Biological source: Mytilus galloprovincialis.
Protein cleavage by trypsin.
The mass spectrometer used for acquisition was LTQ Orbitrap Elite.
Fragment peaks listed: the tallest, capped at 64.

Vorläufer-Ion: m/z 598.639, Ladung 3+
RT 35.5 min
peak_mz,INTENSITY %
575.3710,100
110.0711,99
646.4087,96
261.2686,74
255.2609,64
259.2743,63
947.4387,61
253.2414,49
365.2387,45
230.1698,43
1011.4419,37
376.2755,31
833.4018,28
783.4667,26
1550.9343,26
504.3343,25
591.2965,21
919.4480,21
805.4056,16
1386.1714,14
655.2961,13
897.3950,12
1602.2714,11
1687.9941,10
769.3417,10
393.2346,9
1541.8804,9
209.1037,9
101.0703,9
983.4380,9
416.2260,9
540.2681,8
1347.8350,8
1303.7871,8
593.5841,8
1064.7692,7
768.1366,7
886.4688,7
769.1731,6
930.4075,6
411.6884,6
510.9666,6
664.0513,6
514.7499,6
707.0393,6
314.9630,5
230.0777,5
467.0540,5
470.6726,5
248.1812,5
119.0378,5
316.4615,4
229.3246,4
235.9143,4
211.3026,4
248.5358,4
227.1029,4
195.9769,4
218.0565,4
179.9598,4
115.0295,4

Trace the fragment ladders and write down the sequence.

The precursor sits at m/z 598.639 with charge 3+, so the neutral mass is 1792.895 Da.

Stepping through the y ions from the C-terminus, beginning from water plus a proton (19.018):
y1 376.2755: +357.2577 = K(+229.16)
y2 504.3343: +128.0588 = Q
y3 575.3710: +71.0367 = A
y4 646.4087: +71.0377 = A
y5 783.4667: +137.0580 = H
Whole peptide (MH+) minus the last y ion: 1010.44 = a gap, not read here

b series read N-terminus first; origin at a proton (1.007):
b1 393.2346: +392.2273 = Y with the terminal +229.16
b2 540.2681: +147.0335 = M(+15.99)
b3 655.2961: +115.0280 = D
b4 769.3417: +114.0456 = N
b5 897.3950: +128.0533 = Q
b6 1011.4419: +114.0469 = N

This spectrum was matched to [TMT6plex]-YM[Oxidation]DNQNHAAQK[TMT6plex], which has a computed mass of 1792.893 Da.

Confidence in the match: 99%
Fragment assignments: 101.0703 -> Q immonium | 110.0711 -> H immonium | 209.1037 -> internal HA | 230.0777 -> internal DN | 230.1698 -> cleaved tag | 365.2387 -> a1 | 376.2755 -> y1 | 393.2346 -> b1 | 504.3343 -> y2 | 540.2681 -> b2 | 575.3710 -> y3 | 591.2965 -> b3-CH4SO | 646.4087 -> y4 | 655.2961 -> b3 | 769.3417 -> b4 | 783.4667 -> y5 | 833.4018 -> b5-CH4SO | 897.3950 -> b5 | 947.4387 -> b6-CH4SO | 1011.4419 -> b6